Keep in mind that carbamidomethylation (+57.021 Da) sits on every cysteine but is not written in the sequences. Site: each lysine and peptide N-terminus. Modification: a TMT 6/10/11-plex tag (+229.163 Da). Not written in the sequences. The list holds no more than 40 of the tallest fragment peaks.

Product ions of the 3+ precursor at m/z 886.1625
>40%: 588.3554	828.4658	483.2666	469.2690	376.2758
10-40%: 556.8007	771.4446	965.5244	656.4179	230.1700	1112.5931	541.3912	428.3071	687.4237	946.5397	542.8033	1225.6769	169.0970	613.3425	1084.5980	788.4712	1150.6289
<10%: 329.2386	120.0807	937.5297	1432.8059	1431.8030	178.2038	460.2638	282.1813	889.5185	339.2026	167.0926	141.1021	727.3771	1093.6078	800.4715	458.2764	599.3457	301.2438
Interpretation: VVLN[Deamidated]DGHFIPALGFGTTVPDK (confidence 99%)
Calculated monoisotopic mass: 2655.4678 Da
Error: -0.8 ppm
Matched intensity: 85%
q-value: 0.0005
Order not fixed by the main ion series: P10-L12, P19-D20
Peak assignments: 120.0807 (immonium F) | 141.1021 (internal-PA-CO) | 169.0970 (internal-PA) | 230.1700 (cleaved tag) | 282.1813 (internal-IPA) | 301.2438 (a1) | 329.2386 (b1) | 339.2026 (internal-PALG) | 376.2758 (y1) | 428.3071 (b2) | 483.2666 (b7²⁺) | 541.3912 (b3) | 556.8007 (b8²⁺) | 588.3554 (y3) | 613.3425 (b9²⁺) | 656.4179 (b4) | 687.4237 (y4) | 771.4446 (b5) | 788.4712 (y5) | 800.4715 (a6) | 828.4658 (b6) | 889.5185 (y6) | 937.5297 (a7) | 946.5397 (y7) | 965.5244 (b7) | 1084.5980 (a8) | 1093.6078 (y8) | 1112.5931 (b8) | 1150.6289 (y9) | 1225.6769 (b9) | 1431.8030 (y12) | 1432.8059 (y12 13C)

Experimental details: This sample is of Mus musculus origin. The protease used was trypsin. Run on Orbitrap Fusion Lumos, fragmented with HCD.